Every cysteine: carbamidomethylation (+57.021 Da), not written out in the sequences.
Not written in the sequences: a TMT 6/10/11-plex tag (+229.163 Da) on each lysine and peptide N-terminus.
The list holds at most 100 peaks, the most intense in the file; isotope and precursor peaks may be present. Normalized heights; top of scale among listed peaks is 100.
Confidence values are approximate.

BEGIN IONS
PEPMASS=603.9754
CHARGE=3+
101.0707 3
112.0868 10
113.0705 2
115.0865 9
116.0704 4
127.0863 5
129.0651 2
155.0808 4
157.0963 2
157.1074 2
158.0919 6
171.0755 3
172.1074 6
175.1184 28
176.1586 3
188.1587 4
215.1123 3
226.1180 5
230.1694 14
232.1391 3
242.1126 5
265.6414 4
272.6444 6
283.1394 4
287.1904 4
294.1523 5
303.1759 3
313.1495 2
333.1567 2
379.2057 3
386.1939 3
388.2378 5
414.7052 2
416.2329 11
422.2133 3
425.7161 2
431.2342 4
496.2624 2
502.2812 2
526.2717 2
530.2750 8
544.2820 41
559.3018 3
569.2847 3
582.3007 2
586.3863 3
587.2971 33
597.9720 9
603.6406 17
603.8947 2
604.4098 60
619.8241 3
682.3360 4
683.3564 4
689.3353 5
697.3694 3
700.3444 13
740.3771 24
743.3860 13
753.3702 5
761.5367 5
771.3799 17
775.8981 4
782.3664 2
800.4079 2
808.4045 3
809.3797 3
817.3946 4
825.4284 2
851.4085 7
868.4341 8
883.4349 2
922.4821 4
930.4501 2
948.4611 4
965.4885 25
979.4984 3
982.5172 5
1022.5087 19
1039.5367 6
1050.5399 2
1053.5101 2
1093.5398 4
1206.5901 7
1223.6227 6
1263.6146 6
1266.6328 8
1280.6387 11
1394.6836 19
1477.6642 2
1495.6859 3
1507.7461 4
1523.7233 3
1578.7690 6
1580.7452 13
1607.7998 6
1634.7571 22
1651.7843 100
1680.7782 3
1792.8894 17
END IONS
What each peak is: 101.07 (imm. Q), 112.09 (imm. R-NH3), 127.09 (int GP-CO), 129.07 (int AG), 155.08 (int GP), 157.11 (y1-H2O), 158.09 (y1-NH3), 171.08 (int GP[Oxidation]), 175.12 (y1), 215.11 (y2-NH3), 226.12 (int PQ), 230.17 (whole tag), 232.14 (y2), 242.11 (int GP[Oxidation]A), 272.64 (y6++), 283.14 (int GPQ), 287.19 (b1), 303.18 (y3), 313.15 (int P[Oxidation]GAA), 379.21 (y8++), 388.24 (a2), 416.23 (b2), 431.23 (y5), 502.28 (a3), 530.28 (b3), 544.28 (y6), 559.30 (a4), 569.28 (b4-H2O), 587.30 (b4), 597.97 (p-H2O+++), 682.34 (b5-H2O), 683.36 (y7-NH3), 689.34 (y15-NH3++), 700.34 (b5), 740.38 (y8-NH3), 743.39 (a6), 753.37 (b6-H2O), 771.38 (b6), 868.43 (y9-NH3), 965.49 (y10-NH3), 982.52 (y10), 1022.51 (y11-NH3), 1039.54 (y11), 1053.51 (b9), 1093.54 (y12-NH3), 1206.59 (y13-NH3), 1223.62 (y13), 1263.61 (y14-NH3), 1266.63 (b11), 1280.64 (y14), 1394.68 (y15), 1507.75 (b14), 1523.72 (y16), 1578.77 (b15)
Best candidate: GENGP[Oxidation]AGPQGRP[Oxidation]GAAGR - good
Formula: C70[13C]4H121N26[15N]O26
Explained intensity: 56%
Bonds covered: 13 of 16
Measured neutral mass: 1808.904 Da
Residues the ladder does not order: P8-Q9, G10-R11, G13-A14

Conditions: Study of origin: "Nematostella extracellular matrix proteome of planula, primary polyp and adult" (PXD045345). The origin of the sample is Nematostella vectensis. Sample details: material: decellularized mesoglea (extracellular matrix). Digest: trypsin. Acquisition instrument: Q Exactive.